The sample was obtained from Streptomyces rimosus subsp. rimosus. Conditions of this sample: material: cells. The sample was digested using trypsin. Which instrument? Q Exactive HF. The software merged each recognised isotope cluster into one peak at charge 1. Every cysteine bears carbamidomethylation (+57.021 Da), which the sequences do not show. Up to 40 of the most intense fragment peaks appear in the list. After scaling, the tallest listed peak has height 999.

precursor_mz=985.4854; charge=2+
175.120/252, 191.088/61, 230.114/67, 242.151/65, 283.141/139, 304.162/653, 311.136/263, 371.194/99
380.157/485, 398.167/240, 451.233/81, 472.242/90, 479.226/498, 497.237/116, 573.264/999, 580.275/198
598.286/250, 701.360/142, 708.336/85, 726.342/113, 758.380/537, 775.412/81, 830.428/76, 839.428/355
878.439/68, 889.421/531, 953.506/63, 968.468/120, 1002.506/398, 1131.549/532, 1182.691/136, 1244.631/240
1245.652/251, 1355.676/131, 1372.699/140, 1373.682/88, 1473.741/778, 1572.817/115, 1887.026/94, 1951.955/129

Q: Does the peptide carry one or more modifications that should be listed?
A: Yes, the peptide carries cyclisation to pyroglutamate on the N-terminus.

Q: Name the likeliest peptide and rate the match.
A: [-17.0265]-QGAASVTQLEIMGKPGDER (confidence 0.99)

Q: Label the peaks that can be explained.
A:
y1 175.120
internal-TQ 230.114
internal-QL 242.151
a4 283.141
y2 304.162
b4 311.136
internal-QLE 371.194
b5-H2O 380.157
b5 398.167
internal-TQLE 472.242
b6-H2O 479.226
b6 497.237
y5 573.264
b7-H2O 580.275
b7 598.286
y6 701.360
b8-H2O 708.336
b8 726.342
y7 758.380
y15 2+ 830.428
b9 839.428
y8 889.421
b10 968.468
y9 1002.506
y10 1131.549
y11 1244.631
y12-NH3 1355.676
y12 1372.699
y13 1473.741
y14 1572.817

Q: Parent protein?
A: Glutamate synthase (NADPH) small chain (gltB2, A0ABY3Z900), residues 304 to 322.

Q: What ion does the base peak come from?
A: You are looking at y5 at m/z 573.264, which corresponds to the last 5 residues (PGDER), charge 1+.

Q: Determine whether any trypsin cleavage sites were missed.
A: None were missed.